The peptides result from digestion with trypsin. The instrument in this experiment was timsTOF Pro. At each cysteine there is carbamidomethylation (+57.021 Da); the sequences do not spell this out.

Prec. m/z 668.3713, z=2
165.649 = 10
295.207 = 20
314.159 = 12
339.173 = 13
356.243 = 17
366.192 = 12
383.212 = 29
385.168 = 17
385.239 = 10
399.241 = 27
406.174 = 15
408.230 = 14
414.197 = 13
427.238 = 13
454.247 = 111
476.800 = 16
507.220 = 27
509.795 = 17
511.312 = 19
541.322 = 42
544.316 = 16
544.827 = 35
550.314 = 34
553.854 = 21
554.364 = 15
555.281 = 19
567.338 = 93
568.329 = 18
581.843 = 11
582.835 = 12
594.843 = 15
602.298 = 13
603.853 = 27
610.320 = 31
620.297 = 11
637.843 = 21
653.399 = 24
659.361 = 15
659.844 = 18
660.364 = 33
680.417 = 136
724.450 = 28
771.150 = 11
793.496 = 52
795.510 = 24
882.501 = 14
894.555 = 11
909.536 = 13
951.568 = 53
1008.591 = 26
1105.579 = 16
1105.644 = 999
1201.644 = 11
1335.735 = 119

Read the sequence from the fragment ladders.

Precursor at m/z 668.3713 and 2+, hence neutral mass 1334.728 Da.

y ions: C-terminus first, starting mass water plus a proton (19.018):
y? 383.212: +364.194 = an open gap
y? 454.247: +71.035 = A
y? 567.338: +113.091 = L/I
y? 680.417: +113.079 = L/I
y? 793.496: +113.079 = L/I
y? 894.555: +101.059 = T
y? 951.568: +57.013 = G
y? 1008.591: +57.023 = G
y? 1105.644: +97.053 = P
The whole peptide (MH+) lies 230.09 above the last y ion, matching a gap that may be E + T, or M + V (this step gives no order)

b ladder (N-terminus first), start = proton (1.007):
b? 385.168: +384.161 = an open gap
b? 882.501: +497.333 = an open gap

Result: [230.09 Da]PGGTLLLA[364.194 Da], incomplete where a mass is shown. L = Leu or Ile.

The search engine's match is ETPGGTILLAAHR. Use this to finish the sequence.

230.09: ET, 230.090 by calculation
364.194: AHR, 364.197 by calculation
Calculated mass 1334.731 Da; observed 1334.728 Da.

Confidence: 0.99
Assigned peaks: y3-NH3+ (366.192), y3+ (383.212), b4+ (385.168), y4+ (454.247), y11-H2O++ (544.316), y5-NH3+ (550.314), y5+ (567.338), y12-H2O++ (594.843), y12++ (603.853), precursor-H2O++ (659.361), y6+ (680.417), y7+ (793.496), b9+ (882.501), y8+ (894.555), y9+ (951.568), y10+ (1008.591), y11+ (1105.644), precursor+ (1335.735)